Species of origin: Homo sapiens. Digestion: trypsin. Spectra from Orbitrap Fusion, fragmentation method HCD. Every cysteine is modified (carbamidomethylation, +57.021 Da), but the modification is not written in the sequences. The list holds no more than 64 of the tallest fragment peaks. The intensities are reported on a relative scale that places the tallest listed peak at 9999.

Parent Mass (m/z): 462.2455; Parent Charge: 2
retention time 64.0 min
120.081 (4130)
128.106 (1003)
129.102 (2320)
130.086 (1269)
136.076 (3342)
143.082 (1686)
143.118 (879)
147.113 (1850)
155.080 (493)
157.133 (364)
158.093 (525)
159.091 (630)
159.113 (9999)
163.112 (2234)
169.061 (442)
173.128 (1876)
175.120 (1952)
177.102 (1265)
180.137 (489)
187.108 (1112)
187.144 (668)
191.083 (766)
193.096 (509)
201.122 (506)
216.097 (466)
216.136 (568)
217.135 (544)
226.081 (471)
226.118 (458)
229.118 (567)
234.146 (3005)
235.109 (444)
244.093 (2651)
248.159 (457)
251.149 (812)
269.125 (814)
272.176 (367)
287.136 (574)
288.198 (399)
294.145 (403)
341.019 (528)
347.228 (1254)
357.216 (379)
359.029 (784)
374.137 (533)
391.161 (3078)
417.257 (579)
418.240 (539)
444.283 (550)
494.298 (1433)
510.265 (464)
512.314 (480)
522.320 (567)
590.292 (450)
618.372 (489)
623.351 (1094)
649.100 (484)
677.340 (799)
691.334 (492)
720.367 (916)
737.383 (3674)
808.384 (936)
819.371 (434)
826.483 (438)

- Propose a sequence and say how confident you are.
  SVNEFLSK, very strong, 99%

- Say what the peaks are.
  159.113 a(2); 120.081 immonium F; 737.383 y(6); 391.161 NEF internal; 234.146 y(2); 244.093 NE internal; 129.102 y(1)-H2O; 173.128 LS-CO internal; 147.113 y(1); 494.298 y(4); 130.086 y(1)-NH3; 347.228 y(3); 187.108 b(2); 216.136 y(2)-H2O; 201.122 LS internal; 226.081 NE-H2O internal; 216.097 NE-CO internal